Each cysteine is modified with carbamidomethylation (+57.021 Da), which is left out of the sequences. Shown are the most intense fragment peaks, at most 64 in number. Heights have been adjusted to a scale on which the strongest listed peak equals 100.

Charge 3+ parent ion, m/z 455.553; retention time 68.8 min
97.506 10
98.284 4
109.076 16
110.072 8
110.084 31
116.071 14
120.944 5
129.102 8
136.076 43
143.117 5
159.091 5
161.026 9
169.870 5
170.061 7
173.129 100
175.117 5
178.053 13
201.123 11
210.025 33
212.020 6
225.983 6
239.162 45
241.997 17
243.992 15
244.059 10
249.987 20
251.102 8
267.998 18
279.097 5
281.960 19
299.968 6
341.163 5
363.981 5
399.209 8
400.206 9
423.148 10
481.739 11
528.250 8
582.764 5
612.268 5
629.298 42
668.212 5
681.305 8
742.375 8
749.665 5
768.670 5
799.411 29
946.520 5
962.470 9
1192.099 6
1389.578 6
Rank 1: SLSDYGITEHSR, confident
Formula: C57H89N17O22; Cleavages seen: 8 of 11; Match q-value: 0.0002
Fragment annotation:
175.117  y1
399.209  y3
528.250  y4
629.298  y5
742.375  y6
799.411  y7
400.206  y7++
962.470  y8
481.739  y8++
582.764  y10++
201.123  b2
612.268  y5-NH3
173.129  a2
251.102  internal DY-CO
279.097  internal DY
423.148  internal SDYG
110.072  imm H
136.076  imm Y

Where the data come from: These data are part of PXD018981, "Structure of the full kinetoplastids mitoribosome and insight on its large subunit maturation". The study's record names Leishmania tarentolae and Trypanosoma cruzi cruzi. Protease: trypsin. Data acquired on Q Exactive.